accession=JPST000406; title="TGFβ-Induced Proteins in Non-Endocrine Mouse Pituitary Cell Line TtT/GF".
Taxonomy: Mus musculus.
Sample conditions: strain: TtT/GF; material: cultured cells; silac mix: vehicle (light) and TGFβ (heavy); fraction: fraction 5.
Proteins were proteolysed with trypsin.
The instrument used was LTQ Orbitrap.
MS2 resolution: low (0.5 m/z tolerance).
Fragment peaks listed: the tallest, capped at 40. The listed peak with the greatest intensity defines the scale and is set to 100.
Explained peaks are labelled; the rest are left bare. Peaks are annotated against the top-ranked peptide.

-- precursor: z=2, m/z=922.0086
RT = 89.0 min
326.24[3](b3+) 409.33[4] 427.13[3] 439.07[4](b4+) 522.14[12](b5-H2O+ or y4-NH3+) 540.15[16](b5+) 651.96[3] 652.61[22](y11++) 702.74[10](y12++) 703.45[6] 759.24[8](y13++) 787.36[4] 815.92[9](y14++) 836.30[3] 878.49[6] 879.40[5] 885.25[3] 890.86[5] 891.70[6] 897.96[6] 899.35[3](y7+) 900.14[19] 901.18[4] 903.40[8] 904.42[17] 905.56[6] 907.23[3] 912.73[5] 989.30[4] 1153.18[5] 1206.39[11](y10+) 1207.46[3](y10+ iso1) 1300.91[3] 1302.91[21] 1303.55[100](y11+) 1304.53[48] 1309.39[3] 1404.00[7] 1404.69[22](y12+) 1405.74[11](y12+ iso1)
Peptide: VILITPPPLC[Carbamidomethyl]EAAWEK[Label:13C(6)]
Confidence: 90%
PTMs: carbamidomethylation on C10 and a heavy SILAC label on K16
Formula: C80[13C]6H137N19O23S
Calculated mass: 1842.0057 Da
Mass error: -1.6 ppm
Bonds covered: 6 of 15
Source protein: Isoamyl acetate-hydrolyzing esterase 1 homolog (Iah1, Q9DB29)
Residues: 128-143
Species: Mus musculus
Measured neutral mass: 1842.003 Da